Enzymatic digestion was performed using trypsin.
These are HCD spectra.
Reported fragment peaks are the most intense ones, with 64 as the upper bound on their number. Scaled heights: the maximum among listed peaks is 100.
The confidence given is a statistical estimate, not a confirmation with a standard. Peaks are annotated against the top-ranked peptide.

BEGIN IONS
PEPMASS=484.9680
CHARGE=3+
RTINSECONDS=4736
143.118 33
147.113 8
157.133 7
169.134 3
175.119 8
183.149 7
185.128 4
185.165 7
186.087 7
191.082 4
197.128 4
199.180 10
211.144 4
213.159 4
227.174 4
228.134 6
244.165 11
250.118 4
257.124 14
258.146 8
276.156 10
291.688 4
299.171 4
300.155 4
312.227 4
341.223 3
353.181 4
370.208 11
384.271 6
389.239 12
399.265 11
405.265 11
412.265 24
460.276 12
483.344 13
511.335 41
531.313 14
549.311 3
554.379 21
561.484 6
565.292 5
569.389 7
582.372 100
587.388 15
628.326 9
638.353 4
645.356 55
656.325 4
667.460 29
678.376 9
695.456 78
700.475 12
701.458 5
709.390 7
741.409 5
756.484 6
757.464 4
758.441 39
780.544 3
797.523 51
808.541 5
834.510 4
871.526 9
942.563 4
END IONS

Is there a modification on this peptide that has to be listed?
Yes, it bears deamidation on Q13.

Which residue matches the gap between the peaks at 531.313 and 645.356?
The residue matching the gap of 114.043 is asparagine (N), residue mass 114.043.

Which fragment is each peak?
147.113 -> y1; 157.133 -> int LA-CO; 185.128 -> int LA; 186.087 -> int NA; 199.180 -> int LI-CO; 227.174 -> int LI; 228.134 -> int IN; 257.124 -> int NAA; 258.146 -> y2-H2O; 276.156 -> y2; 291.688 -> b6++; 299.171 -> int INA; 370.208 -> int INAA; 384.271 -> a4; 389.239 -> y3; 412.265 -> b4; 460.276 -> y4; 511.335 -> b5; 531.313 -> y5; 554.379 -> a6; 582.372 -> b6; 628.326 -> y6-NH3; 645.356 -> y6; 667.460 -> a7; 695.456 -> b7; 741.409 -> y7-NH3; 758.441 -> y7; 780.544 -> a8; 808.541 -> b8; 871.526 -> y8; 942.563 -> y9

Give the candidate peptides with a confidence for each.
RLAAVALINAAIQ(+0.98)K
Est. probability: 99%
Alternative assignments: none in contention

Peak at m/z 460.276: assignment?
The peak at m/z 460.276 comes from y4, that is, the last 4 residues (AIQK), charge 1+.

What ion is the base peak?
Peak m/z 582.372 -> b6: the first 6 residues (RLAAVA), charge 1+.

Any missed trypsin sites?
Total missed: 1 (after R1).